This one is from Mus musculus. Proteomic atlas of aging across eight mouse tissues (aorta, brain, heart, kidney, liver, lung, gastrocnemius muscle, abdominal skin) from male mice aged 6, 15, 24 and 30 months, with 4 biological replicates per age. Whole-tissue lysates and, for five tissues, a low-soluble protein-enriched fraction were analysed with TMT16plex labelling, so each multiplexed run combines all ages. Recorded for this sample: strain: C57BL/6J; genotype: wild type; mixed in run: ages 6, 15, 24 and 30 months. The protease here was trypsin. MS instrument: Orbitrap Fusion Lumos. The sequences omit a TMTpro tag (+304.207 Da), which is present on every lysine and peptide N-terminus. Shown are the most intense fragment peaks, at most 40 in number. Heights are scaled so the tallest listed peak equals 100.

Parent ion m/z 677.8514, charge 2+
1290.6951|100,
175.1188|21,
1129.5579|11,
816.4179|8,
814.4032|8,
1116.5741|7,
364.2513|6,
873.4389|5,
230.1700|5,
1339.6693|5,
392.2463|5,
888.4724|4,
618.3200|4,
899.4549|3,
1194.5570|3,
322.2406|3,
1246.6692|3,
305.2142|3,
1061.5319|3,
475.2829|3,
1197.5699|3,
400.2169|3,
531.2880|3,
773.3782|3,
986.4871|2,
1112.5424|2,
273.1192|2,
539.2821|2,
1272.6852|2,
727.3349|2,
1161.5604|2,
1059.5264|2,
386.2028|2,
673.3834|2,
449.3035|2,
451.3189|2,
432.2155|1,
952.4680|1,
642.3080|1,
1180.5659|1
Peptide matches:
1. SM[+15.9949]PTSGALDR | confident, 99%
PTMs: oxidation on M2; Chemical formula: C49[13C]7H96N14[15N]2O20S; Calculated mass: 1353.6883 Da; Mass error: -0.0 ppm; Organism: Mus musculus; Observed mass: 1353.688 Da; Order not shown by the fragments: P3-T4, G6-A7, L8-D9
Peak annotations: y1 at 175.1188; y2-NH3 at 273.1192; whole tag at 305.2142; a1 at 364.2513; y3-NH3 at 386.2028; b1 at 392.2463; b2-CH4SO at 475.2829; y5 at 531.2880; b2 at 539.2821; y6 at 618.3200; b4-CH4SO at 673.3834; y8 at 816.4179; b7-CH4SO at 888.4724; y9-CH4SO at 899.4549; b7 at 952.4680